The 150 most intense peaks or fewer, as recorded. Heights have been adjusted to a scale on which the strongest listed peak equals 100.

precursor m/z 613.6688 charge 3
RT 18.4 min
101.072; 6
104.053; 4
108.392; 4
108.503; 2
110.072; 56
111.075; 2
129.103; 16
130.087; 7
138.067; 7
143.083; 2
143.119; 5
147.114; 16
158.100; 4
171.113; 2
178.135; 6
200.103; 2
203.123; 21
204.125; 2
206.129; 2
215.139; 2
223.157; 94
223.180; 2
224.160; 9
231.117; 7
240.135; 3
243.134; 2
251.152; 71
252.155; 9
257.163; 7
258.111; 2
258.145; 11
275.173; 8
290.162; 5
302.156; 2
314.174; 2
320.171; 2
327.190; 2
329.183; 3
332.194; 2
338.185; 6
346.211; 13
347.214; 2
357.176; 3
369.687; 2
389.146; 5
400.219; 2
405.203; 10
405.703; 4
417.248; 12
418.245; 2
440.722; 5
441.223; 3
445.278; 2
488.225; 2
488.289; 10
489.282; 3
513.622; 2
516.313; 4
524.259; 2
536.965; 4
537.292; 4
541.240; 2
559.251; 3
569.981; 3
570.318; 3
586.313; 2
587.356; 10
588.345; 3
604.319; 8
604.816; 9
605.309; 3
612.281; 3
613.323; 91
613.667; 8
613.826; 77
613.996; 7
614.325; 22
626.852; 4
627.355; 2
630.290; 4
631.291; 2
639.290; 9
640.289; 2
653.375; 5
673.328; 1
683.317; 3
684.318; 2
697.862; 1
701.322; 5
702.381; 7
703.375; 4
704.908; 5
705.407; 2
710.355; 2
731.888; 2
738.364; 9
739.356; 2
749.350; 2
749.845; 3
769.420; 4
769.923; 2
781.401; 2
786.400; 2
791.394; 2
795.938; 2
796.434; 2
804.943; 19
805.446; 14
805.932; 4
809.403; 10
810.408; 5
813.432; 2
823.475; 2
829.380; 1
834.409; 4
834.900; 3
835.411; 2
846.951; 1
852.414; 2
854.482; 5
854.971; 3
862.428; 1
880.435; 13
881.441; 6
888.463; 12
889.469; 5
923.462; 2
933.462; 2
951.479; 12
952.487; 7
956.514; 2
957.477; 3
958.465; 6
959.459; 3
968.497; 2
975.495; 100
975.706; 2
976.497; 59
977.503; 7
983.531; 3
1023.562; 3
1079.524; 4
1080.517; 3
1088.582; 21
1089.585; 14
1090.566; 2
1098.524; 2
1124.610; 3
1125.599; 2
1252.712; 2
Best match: MVAEGVKTAEAVHALGQK (99%)
Calculated mass: 1837.9720 Da
Precursor mass error: +6.8 ppm
Explained intensity: 22%
Backbone bonds with an ion: 15 of 17
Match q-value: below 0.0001
Protein: Glycerol-3-phosphate dehydrogenase [NAD(P)+] (gpsA, A0A4P6HQN9)
Neutral mass: 1837.985 Da
Fragment matches: 147.114 (y1+) | 275.173 (y2+) | 332.194 (y3+) | 445.278 (y4+) | 516.313 (y5+) | 653.375 (y6+) | 327.190 (y6++) | 823.475 (y8+) | 1023.562 (y10+) | 1124.610 (y11+) | 1252.712 (y12+) | 626.852 (y12++) | 704.908 (y14++) | 769.420 (y15++) | 804.943 (y16++) | 536.965 (y16+++) | 854.482 (y17++) | 231.117 (b2+) | 302.156 (b3+) | 488.225 (b5+) | 697.862 (b14++) | 846.951 (b17++) | 129.103 (y1-H2O+) | 130.087 (y1-NH3+) | 257.163 (y2-H2O+) | 258.145 (y2-NH3+) | 795.938 (y16-H2O++) | 203.123 (a2+) | 613.667 (parent+++) | 258.111 (AEG internal) | 357.176 (VAEG internal) | 101.072 (Imm-Q) | 104.053 (Imm-M) | 110.072 (Imm-H) | 111.075 (Imm-H M+1) | 204.125 (a2+ M+1) | 627.355 (y12++ M+1) | 705.407 (y14++ M+1) | 769.923 (y15++ M+1) | 796.434 (y16-H2O++ M+1) | 805.446 (y16++ M+1)
Likely also present: HISWDVAAAQK [z=2] - 251.152 (b2+) | 338.185 (b3+) | 346.211 (y3+) | 417.248 (y4+) | 524.259 (b4+) | 587.356 (y6+) | 639.290 (b5+) | 702.381 (y7+) | 738.364 (b6+) | 880.435 (b8+) | 888.463 (y8+) | 975.495 (y9+) | 1079.524 (b10+) | 1088.582 (y10+)

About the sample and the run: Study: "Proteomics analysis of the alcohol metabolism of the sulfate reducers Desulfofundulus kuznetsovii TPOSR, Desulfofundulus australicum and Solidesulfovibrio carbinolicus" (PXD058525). Conditions of this sample: material: cells; genotype: wild type; treatment: electron donor: ethanol; dose: 20 mM; medium: sulfate basal medium with cobalt and vitamin B12; time: mid-exponential phase. Peptides were generated by digestion with trypsin. Peptides were fragmented with HCD and the spectra were recorded on Orbitrap Exploris 480.